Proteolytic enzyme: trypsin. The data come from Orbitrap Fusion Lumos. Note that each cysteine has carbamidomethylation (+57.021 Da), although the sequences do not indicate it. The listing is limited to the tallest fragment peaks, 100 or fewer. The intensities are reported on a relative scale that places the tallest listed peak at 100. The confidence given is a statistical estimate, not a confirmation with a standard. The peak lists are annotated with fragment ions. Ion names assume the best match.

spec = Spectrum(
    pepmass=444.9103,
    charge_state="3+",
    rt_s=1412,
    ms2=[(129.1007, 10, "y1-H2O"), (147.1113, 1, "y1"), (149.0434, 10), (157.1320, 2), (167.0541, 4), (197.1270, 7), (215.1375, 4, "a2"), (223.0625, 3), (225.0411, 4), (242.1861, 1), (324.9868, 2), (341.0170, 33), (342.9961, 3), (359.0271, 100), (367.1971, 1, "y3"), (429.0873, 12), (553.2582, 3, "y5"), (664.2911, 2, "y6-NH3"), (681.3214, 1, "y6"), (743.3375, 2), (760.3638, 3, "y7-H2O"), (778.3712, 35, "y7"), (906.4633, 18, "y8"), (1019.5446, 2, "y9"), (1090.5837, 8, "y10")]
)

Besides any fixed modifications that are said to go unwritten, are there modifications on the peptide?
No, none to report.

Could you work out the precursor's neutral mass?
1331.709 Da, obtained as 3 × (m/z − 1.00728).

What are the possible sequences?
- ELALKPQGEGYK (prob. 0.99)